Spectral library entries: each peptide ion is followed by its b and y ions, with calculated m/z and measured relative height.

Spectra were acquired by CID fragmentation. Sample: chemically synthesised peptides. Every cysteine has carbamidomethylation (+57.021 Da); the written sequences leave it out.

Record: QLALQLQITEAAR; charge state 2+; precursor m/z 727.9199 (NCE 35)
242.15 / 12 <b(2)>
246.16 / 4 <y(2)>
313.19 / 18 <b(3)>
317.19 / 21 <y(3)>
394.72 / 2 <y(7)^2>
426.27 / 17 <b(4)>
446.24 / 40 <y(4)>
451.26 / 2 <y(8)^2>
515.29 / 6 <y(9)^2>
547.28 / 77 <y(5)>
554.33 / 21 <b(5)>
571.83 / 17 <y(10)^2>
607.35 / 14 <y(11)^2>
660.37 / 66 <y(6)>
667.41 / 43 <b(6)>
788.43 / 87 <y(7)>
795.47 / 21 <b(7)>
901.51 / 100 <y(8)>
908.56 / 24 <b(8)>
1009.60 / 15 <b(9)>
1029.57 / 77 <y(9)>
1138.65 / 14 <b(10)>
1142.65 / 41 <y(10)>
1209.68 / 7 <b(11)>
1213.69 / 40 <y(11)>
1280.72 / 18 <b(12)>
1326.77 / 2 <y(12)>

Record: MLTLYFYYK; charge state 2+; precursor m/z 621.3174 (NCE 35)
245.13 / 18 <b(2)>
310.18 / 7 <y(2)>
346.18 / 10 <b(3)>
392.19 / 1 <y(5)^2>
448.73 / 1 <y(6)^2>
459.26 / 5 <b(4)>
473.24 / 7 <y(3)>
499.26 / 3 <y(7)^2>
555.80 / 2 <y(8)^2>
620.31 / 1 <y(4)>
769.40 / 3 <b(6)>
783.37 / 45 <y(5)>
896.46 / 21 <y(6)>
932.46 / 2 <b(7)>
997.50 / 100 <y(7)>
1095.52 / 2 <b(8)>
1110.59 / 8 <y(8)>

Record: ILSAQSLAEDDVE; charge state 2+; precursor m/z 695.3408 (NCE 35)
227.18 / 1 <b(2)>
247.13 / 2 <y(2)>
314.21 / 4 <b(3)>
362.16 / 2 <y(3)>
385.24 / 2 <b(4)>
477.18 / 10 <y(4)>
513.30 / 10 <b(5)>
600.34 / 6 <b(6)>
606.23 / 21 <y(5)>
677.26 / 100 <y(6)>
713.42 / 32 <b(7)>
784.46 / 20 <b(8)>
790.35 / 6 <y(7)>
877.38 / 21 <y(8)>
913.50 / 17 <b(9)>
1005.44 / 3 <y(9)>
1028.53 / 5 <b(10)>
1076.47 / 7 <y(10)>
1143.55 / 19 <b(11)>
1163.51 / 1 <y(11)>
1242.62 / 34 <b(12)>
1276.59 / 1 <y(12)>

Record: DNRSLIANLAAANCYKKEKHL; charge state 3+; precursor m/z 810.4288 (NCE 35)
230.08 / 1 <b(2)>
237.11 / 1 <b(4)^2>
269.16 / 15 <y(2)>
350.19 / 1 <b(6)^2>
386.18 / 3 <b(3)>
391.75 / 1 <y(6)^2>
397.26 / 4 <y(3)>
442.73 / 3 <b(8)^2>
473.21 / 1 <b(4)>
473.28 / 1 <y(7)^2>
499.27 / 10 <b(9)^2>
526.30 / 6 <y(4)>
534.79 / 3 <b(10)^2>
553.29 / 5 <y(8)^2>
570.31 / 2 <b(11)^2>
586.29 / 3 <b(5)>
605.83 / 2 <b(12)^2>
610.32 / 5 <y(9)^2>
645.83 / 6 <y(10)^2>
654.39 / 9 <y(5)>
662.85 / 1 <b(13)^2>
681.35 / 6 <y(11)^2>
699.38 / 8 <b(6)>
716.87 / 7 <y(12)^2>
742.87 / 5 <b(14)^2>
770.42 / 7 <b(7)>
782.49 / 13 <y(6)>
824.40 / 1 <b(15)^2>
830.44 / 3 <y(14)^2>
865.95 / 7 <y(15)^2>
884.46 / 13 <b(8)>
888.45 / 1 <b(16)^2>
922.50 / 5 <y(16)^2>
945.55 / 5 <y(7)>
952.49 / 19 <b(17)^2>
997.54 / 7 <b(9)>
1017.02 / 28 <b(18)^2>
1022.55 / 7 <y(18)^2>
1068.58 / 10 <b(10)>
1081.06 / 100 <b(19)^2>
1100.60 / 1 <y(19)^2>
1105.58 / 5 <y(8)>
1139.62 / 7 <b(11)>
1149.59 / 2 <b(20)^2>
1157.63 / 1 <y(20)^2>
1210.65 / 6 <b(12)>
1219.63 / 7 <y(9)>
1290.66 / 4 <y(10)>
1324.70 / 2 <b(13)>
1361.70 / 5 <y(11)>
1432.74 / 1 <y(12)>
1484.73 / 2 <b(14)>
1545.82 / 1 <y(13)>
1647.79 / 1 <b(15)>
1659.86 / 1 <y(14)>
1775.89 / 1 <b(16)>

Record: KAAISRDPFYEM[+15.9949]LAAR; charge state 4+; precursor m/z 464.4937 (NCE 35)
136.09 / 3 <b(3)^2>
159.10 / 1 <y(3)^2>
175.12 / 7 <y(1)>
200.14 / 3 <b(2)>
215.64 / 3 <y(4)^2>
236.15 / 1 <b(5)^2>
246.16 / 25 <y(2)>
248.15 / 1 <b(7)^3>
271.18 / 1 <b(3)>
289.16 / 21 <y(5)^2>
314.20 / 2 <b(6)^2>
317.19 / 71 <y(3)>
353.68 / 9 <y(6)^2>
371.71 / 10 <b(7)^2>
383.87 / 3 <b(10)^3>
384.26 / 3 <b(4)>
420.24 / 6 <b(8)^2>
426.89 / 10 <b(11)^3>
430.28 / 58 <y(4)>
435.21 / 7 <y(7)^2>
471.29 / 1 <b(5)>
475.90 / 63 <b(12)^3>
491.24 / 1 <y(12)^3>
493.77 / 97 <b(9)^2>
508.75 / 2 <y(8)^2>
513.59 / 21 <b(13)^3>
528.93 / 3 <y(13)^3>
537.27 / 17 <b(14)^3>
552.61 / 1 <y(14)^3>
560.95 / 7 <b(15)^3>
575.31 / 72 <b(10)^2>
577.31 / 34 <y(5)>
614.79 / 1 <y(10)^2>
627.39 / 1 <b(6)>
639.83 / 42 <b(11)^2>
692.84 / 1 <y(11)^2>
706.36 / 7 <y(6)>
713.35 / 100 <b(12)^2>
736.35 / 1 <y(12)^2>
742.42 / 1 <b(7)>
769.89 / 22 <b(13)^2>
792.90 / 1 <y(13)^2>
805.41 / 1 <b(14)^2>
828.41 / 1 <y(14)^2>
839.47 / 1 <b(8)>
863.93 / 1 <y(15)^2>
869.42 / 1 <y(7)>
986.54 / 1 <b(9)>
1149.61 / 1 <b(10)>

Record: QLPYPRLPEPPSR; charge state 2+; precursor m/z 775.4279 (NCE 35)
242.15 / 1 <b(2)>
262.15 / 2 <y(2)>
339.20 / 1 <b(3)>
359.20 / 2 <y(3)>
378.21 / 1 <b(6)^2>
398.22 / 1 <y(7)^2>
456.26 / 100 <y(4)>
476.27 / 1 <y(8)^2>
483.28 / 1 <b(8)^2>
502.27 / 1 <b(4)>
524.80 / 3 <y(9)^2>
585.30 / 1 <y(5)>
596.33 / 1 <b(10)^2>
599.32 / 1 <b(5)>
606.33 / 1 <y(10)^2>
654.86 / 9 <y(11)^2>
682.35 / 5 <y(6)>
688.37 / 1 <b(12)^2>
711.40 / 11 <y(12)^2>
755.42 / 3 <b(6)>
795.44 / 3 <y(7)>
868.50 / 2 <b(7)>
951.54 / 1 <y(8)>
965.56 / 1 <b(8)>
1048.59 / 2 <y(9)>
1094.60 / 94 <b(9)>
1191.65 / 1 <b(10)>
1211.65 / 1 <y(10)>
1288.70 / 1 <b(11)>
1308.71 / 1 <y(11)>
1375.74 / 2 <b(12)>
1421.79 / 1 <y(12)>

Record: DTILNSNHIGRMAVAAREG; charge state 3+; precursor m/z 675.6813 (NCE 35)
205.08 / 1 <y(2)>
217.08 / 4 <b(2)>
252.13 / 1 <y(5)^2>
330.17 / 8 <b(3)>
337.19 / 1 <y(7)^2>
361.18 / 1 <y(3)>
432.22 / 5 <y(4)>
443.25 / 4 <b(4)>
448.22 / 1 <b(8)^2>
480.76 / 3 <y(9)^2>
503.26 / 10 <y(5)>
509.27 / 26 <y(10)^2>
533.27 / 1 <b(10)^2>
557.29 / 2 <b(5)>
602.33 / 20 <y(6)>
611.32 / 18 <b(11)^2>
634.34 / 13 <y(12)^2>
644.33 / 7 <b(6)>
691.36 / 9 <y(13)^2>
712.36 / 19 <b(13)^2>
734.88 / 38 <y(14)^2>
758.37 / 2 <b(7)>
761.89 / 9 <b(14)^2>
791.90 / 100 <y(15)^2>
797.41 / 5 <b(15)^2>
804.40 / 5 <y(8)>
848.44 / 92 <y(16)^2>
895.43 / 5 <b(8)>
904.98 / 10 <y(17)^2>
910.98 / 2 <b(17)^2>
955.50 / 1 <y(18)^2>
960.50 / 2 <y(9)>
975.50 / 1 <b(18)^2>
1008.51 / 4 <b(9)>
1017.53 / 1 <y(10)>
1065.53 / 1 <b(10)>
1130.61 / 1 <y(11)>
1221.63 / 1 <b(11)>
1582.79 / 1 <y(15)>

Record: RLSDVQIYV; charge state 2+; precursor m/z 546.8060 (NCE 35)
270.19 / 1 <b(2)>
281.15 / 37 <y(2)>
286.16 / 1 <b(5)^2>
350.19 / 1 <b(6)^2>
357.22 / 1 <b(3)>
394.23 / 4 <y(3)>
406.73 / 19 <b(7)^2>
472.25 / 2 <b(4)>
488.27 / 100 <b(8)^2>
522.29 / 3 <y(4)>
571.32 / 3 <b(5)>
621.36 / 1 <y(5)>
699.38 / 9 <b(6)>
736.39 / 1 <y(6)>
812.46 / 69 <b(7)>
823.42 / 1 <y(7)>
975.53 / 6 <b(8)>

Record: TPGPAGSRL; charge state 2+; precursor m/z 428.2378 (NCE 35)
132.10 / 8 <y(1)>
199.11 / 18 <b(2)>
252.15 / 3 <y(5)^2>
256.13 / 14 <b(3)>
288.20 / 6 <y(2)>
300.68 / 31 <y(6)^2>
329.19 / 68 <y(7)^2>
353.18 / 8 <b(4)>
362.69 / 100 <b(8)^2>
375.24 / 14 <y(3)>
377.71 / 83 <y(8)^2>
424.22 / 1 <b(5)>
432.26 / 20 <y(4)>
481.24 / 1 <b(6)>
503.29 / 37 <y(5)>
568.27 / 2 <b(7)>
600.35 / 35 <y(6)>
657.37 / 56 <y(7)>
724.37 / 13 <b(8)>
754.42 / 2 <y(8)>

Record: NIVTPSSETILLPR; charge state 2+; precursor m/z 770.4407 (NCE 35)
228.13 / 5 <b(2)>
272.17 / 13 <y(2)>
327.20 / 19 <b(3)>
385.26 / 17 <y(3)>
421.26 / 1 <y(7)^2>
428.25 / 23 <b(4)>
498.34 / 9 <y(4)>
508.29 / 1 <y(9)^2>
525.30 / 1 <b(5)>
556.82 / 26 <y(10)^2>
607.34 / 18 <y(11)^2>
611.42 / 3 <y(5)>
612.34 / 3 <b(6)>
656.88 / 18 <y(12)^2>
699.37 / 2 <b(7)>
712.47 / 4 <y(6)>
713.42 / 4 <y(13)^2>
828.41 / 2 <b(8)>
841.51 / 3 <y(7)>
928.55 / 6 <y(8)>
929.46 / 4 <b(9)>
1015.58 / 2 <y(9)>
1042.54 / 6 <b(10)>
1112.63 / 100 <y(10)>
1155.63 / 14 <b(11)>
1213.68 / 50 <y(11)>
1268.71 / 14 <b(12)>
1312.75 / 25 <y(12)>
1365.76 / 1 <b(13)>